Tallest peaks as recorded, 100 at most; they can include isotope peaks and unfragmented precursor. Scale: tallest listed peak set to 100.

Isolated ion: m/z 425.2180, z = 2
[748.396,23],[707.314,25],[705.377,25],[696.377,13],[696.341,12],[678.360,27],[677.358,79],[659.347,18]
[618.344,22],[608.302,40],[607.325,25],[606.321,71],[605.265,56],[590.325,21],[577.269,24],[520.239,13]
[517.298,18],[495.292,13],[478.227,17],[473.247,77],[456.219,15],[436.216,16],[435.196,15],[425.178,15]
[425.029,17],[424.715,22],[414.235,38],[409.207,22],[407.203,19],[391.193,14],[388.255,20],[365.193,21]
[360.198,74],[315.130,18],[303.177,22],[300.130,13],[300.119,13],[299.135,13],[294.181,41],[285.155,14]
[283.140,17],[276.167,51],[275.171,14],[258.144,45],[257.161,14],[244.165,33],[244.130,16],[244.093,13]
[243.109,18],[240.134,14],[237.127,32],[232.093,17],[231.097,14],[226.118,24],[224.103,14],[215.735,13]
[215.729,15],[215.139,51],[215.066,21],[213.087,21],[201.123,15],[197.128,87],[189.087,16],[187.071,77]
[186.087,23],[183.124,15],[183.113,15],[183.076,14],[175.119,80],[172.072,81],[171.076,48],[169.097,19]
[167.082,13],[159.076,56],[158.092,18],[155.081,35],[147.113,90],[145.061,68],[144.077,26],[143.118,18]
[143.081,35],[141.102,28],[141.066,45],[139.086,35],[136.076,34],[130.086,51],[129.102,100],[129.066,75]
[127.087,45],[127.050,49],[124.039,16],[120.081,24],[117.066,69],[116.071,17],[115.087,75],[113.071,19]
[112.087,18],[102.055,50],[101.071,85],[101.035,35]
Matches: {"SGSTEIQK": "99%"}
Theoretical neutral mass: 848.4240 Da
Error: -3.0 ppm
Intensity explained: 23%
Bonds covered: 6 of 7
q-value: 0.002
Organism: Mus musculus
Observed mass: 848.421 Da
Residues whose order the peaks leave open: S1-G2
Fragment annotation:
| m/z | ion |
|---|---|
| 129.102 | y1-H2O |
| 147.113 | y1 |
| 101.071 | immonium Q |
| 117.066 | a2 |
| 145.061 | b2 |
| 130.086 | y1-NH3 |
| 102.055 | immonium E |
| 127.050 | b2-H2O |
| 258.144 | y2-NH3 |
| 705.377 | y6 |
| 618.344 | y5 |
| 388.255 | y3 |
| 315.130 | b4-H2O |
| 517.298 | y4 |
| 232.093 | b3 |
| 257.161 | y2-H2O |
| 275.171 | y2 |

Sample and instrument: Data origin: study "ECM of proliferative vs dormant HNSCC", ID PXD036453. Species in the dataset: Homo sapiens and Mus musculus. Conditions of this sample: strain: HEp3; material: tumor xenograft; health: head and neck squamous cell carcinoma; tumor state: dormant; extract: decellularized ECM-enriched insoluble fraction. The proteins were cleaved with trypsin. Acquisition was done on LTQ Orbitrap Velos.